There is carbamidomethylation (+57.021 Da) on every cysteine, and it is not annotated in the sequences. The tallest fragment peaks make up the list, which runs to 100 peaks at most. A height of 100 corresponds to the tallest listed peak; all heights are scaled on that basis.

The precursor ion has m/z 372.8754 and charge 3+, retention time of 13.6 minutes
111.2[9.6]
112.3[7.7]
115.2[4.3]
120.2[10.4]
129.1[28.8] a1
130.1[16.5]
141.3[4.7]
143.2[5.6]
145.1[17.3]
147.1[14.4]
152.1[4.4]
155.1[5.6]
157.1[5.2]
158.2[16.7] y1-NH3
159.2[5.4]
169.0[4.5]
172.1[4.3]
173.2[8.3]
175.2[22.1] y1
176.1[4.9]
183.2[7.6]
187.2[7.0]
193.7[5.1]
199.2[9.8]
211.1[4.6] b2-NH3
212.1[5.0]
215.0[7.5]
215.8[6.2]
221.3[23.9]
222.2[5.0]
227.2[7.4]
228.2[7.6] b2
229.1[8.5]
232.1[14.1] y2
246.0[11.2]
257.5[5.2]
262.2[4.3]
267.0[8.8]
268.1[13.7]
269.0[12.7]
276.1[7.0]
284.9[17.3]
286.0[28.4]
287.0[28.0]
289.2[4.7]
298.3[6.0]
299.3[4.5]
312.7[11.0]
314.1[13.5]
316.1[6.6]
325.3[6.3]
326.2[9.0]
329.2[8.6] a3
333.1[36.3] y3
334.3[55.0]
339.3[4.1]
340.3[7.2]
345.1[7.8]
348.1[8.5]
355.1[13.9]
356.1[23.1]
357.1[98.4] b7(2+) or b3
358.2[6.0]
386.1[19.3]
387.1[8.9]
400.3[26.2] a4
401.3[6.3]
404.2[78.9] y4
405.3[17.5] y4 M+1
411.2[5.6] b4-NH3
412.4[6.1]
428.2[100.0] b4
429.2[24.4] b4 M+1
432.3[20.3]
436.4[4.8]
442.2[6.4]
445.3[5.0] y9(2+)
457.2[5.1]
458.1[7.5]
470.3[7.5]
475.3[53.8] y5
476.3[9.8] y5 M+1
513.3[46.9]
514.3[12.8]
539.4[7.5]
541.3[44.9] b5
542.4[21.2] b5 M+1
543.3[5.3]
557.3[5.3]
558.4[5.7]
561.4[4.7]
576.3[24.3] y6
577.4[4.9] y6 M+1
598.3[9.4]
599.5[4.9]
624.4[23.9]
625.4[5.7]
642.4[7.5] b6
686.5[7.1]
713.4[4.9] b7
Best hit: RAEALTAATGR (99%)
Mods: none
Theoretical neutral mass: 1115.6047 Da
Error: -0.3 ppm
Bonds covered: 8 of 10
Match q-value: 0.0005
Order not shown by the fragments: R1-A2, E3-A4

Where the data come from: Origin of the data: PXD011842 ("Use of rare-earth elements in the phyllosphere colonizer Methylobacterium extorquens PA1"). The sample analysed here came from Methylorubrum extorquens PA1. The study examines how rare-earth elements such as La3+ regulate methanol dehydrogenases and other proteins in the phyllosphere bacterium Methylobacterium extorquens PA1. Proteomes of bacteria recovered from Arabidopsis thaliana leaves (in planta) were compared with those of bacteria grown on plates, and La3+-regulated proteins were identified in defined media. Conditions of this sample: strain: PA1; material: bacterial cells. Digestion protease: trypsin. Note that the data were acquired on Orbitrap Fusion with HCD fragmentation. MS2 resolution: low (0.5 m/z tolerance).